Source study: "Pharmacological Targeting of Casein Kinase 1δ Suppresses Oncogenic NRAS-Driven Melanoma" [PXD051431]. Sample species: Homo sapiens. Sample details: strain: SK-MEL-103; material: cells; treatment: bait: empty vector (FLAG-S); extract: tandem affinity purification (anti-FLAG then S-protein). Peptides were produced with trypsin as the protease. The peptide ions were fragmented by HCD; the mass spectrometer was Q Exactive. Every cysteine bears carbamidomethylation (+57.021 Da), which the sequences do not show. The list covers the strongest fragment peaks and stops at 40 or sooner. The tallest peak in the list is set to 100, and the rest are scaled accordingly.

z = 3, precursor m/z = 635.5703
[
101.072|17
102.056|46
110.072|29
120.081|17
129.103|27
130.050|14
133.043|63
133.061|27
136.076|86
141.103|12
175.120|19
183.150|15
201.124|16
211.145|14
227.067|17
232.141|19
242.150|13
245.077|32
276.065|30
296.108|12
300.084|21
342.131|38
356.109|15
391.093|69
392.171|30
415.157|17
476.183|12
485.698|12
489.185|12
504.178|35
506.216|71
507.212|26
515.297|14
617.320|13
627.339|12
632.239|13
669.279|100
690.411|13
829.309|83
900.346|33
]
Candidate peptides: {"DCDLQEDEACYNCGR": "99%"}
Modified residues: only the fixed ones
Chemical formula: C72H109N23O32S3
Organism: Homo sapiens
Measured neutral mass: 1903.689 Da
Order taken from the database: D1-C2, E6-E8
Fragment assignments:
- 101.072: Q immonium
- 102.056: E immonium
- 133.043: C(cam) immonium
- 136.076: Y immonium
- 175.120: y1
- 227.067: int(ED-H2O)
- 232.141: y2
- 242.150: int(LQ)
- 245.077: int(ED)
- 276.065: b2
- 391.093: b3
- 392.171: y3
- 415.157: y6++
- 476.183: a4
- 489.185: y4-NH3
- 504.178: b4
- 506.216: y4
- 632.239: b5
- 669.279: y5
- 829.309: y6
- 900.346: y7